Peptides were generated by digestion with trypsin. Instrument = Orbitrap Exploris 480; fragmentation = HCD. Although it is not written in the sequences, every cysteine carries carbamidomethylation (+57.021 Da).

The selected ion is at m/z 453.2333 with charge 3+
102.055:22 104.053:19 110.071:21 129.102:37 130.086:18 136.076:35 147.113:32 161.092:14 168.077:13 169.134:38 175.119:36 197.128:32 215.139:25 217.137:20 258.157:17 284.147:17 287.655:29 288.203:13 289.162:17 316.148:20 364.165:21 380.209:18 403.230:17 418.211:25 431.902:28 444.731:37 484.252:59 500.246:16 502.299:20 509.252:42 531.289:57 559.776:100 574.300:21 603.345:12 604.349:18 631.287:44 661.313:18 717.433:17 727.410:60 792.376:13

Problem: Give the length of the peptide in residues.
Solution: It contains 11 residues.

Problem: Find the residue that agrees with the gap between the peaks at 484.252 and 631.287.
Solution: The interval measures 147.035 and matches methionine (M) with oxidation, residue mass 147.035.

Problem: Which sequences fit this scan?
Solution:
* RTPEM(ox)PVLENR (confidence 0.99)

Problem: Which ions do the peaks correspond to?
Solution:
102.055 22 imm E
104.053 19 imm M
110.071 21 unknown
129.102 37 unknown
130.086 18 unknown
136.076 35 unknown
147.113 32 unknown
161.092 14 unknown
168.077 13 unknown
169.134 38 unknown
175.119 36 y1
197.128 32 unknown
215.139 25 unknown
217.137 20 unknown
258.157 17 b2
284.147 17 unknown
287.655 29 unknown
288.203 13 unknown
289.162 17 y2
316.148 20 b5^2+
364.165 21 unknown
380.209 18 unknown
403.230 17 unknown
418.211 25 unknown
431.902 28 prec-64^3+
444.731 37 unknown
484.252 59 b4
500.246 16 unknown
502.299 20 unknown
509.252 42 unknown
531.289 57 y4
559.776 100 unknown
574.300 21 unknown
603.345 12 unknown
604.349 18 unknown
631.287 44 b5
661.313 18 unknown
717.433 17 unknown
727.410 60 y6
792.376 13 unknown